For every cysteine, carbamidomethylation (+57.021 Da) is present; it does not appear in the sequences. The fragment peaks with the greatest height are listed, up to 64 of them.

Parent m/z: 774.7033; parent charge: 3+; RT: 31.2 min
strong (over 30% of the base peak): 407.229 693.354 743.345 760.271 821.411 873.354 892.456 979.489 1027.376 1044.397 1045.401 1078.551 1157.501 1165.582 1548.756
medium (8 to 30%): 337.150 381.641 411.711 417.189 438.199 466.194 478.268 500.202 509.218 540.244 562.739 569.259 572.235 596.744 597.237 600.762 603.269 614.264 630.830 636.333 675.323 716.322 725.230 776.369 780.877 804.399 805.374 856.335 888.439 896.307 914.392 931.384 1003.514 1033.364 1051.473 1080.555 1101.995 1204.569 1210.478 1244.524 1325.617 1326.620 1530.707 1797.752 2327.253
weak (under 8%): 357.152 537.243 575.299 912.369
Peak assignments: 357.152 -> b3; 407.229 -> y3; 478.268 -> y4; 630.830 -> y13-18^2; 636.333 -> y6; 693.354 -> y7; 760.271 -> b6; 804.399 -> y8-17; 821.411 -> y8; 856.335 -> b7-17; 873.354 -> b7; 892.456 -> y9; 912.369 -> b8-18; 979.489 -> y10; 1027.376 -> b9-17; 1044.397 -> b9; 1045.401 -> b9 M+1; 1078.551 -> y11; 1157.501 -> b10; 1165.582 -> y12; 1244.524 -> b11
ID: NQNCNELGNISVSAQGGTAPYK - 0.99
Formula: C95H152N30O36S
Calculated monoisotopic mass: 2321.0706 Da
Precursor error: +7.5 ppm
Protein: SprB (sprB, A1E5U5)
Residues: 3376-3397
Species: Flavobacterium johnsoniae
Residues whose order the peaks leave open: N1-N3, C4-E6, G8-N9, G17-T18, P20-K22

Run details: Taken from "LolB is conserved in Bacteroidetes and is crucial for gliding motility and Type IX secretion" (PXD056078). Derived from Flavobacterium johnsoniae. Digested with trypsin. Note that the instrument was timsTOF Pro.